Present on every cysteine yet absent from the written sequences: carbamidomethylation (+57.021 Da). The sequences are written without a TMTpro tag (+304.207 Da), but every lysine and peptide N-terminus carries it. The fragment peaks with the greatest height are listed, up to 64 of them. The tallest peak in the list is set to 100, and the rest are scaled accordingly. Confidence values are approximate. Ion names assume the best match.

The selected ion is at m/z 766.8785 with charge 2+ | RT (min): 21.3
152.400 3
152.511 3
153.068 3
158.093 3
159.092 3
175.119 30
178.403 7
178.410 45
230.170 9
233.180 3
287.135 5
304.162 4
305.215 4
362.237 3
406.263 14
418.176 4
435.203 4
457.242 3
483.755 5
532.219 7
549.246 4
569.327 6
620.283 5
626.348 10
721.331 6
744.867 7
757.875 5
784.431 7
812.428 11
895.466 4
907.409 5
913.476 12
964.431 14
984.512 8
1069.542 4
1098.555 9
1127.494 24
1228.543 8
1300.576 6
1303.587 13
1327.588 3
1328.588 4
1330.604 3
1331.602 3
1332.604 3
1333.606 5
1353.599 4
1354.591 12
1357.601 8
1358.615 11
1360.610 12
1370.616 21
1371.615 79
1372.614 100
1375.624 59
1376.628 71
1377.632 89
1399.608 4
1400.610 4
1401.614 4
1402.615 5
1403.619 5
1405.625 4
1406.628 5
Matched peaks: y1 at 175.119, y2 at 304.162, y3 at 435.203, y4 at 549.246, y5 at 620.283, y6 at 721.331, y7 at 907.409, y8 at 964.431, y9 at 1127.494, b1 at 406.263, b2 at 569.327, b3 at 626.348, b4 at 812.428, b5 at 913.476, b6 at 984.512, b7 at 1098.555, y1-NH3 at 158.093, y2-NH3 at 287.135, y3-NH3 at 418.176, y4-NH3 at 532.219, b5-H2O at 895.466, a4 at 784.431, prec-H2O²⁺ at 757.875, imm(W) at 159.092, cleaved tag at 305.215
Assignment: TYGWTANMER
Chance of being right: 99%
Modified residues: only the fixed ones; Chemical formula: C61[13C]7H102N16[15N]2O20S; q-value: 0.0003; Observed mass: 1531.742 Da; Peptide ends: one end was not made by the enzyme; Order not fixed by the main ion series: none

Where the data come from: The sample was obtained from Homo sapiens. Protein digestion was performed with trypsin. The instrument was Orbitrap Fusion Lumos, and the fragmentation method was HCD.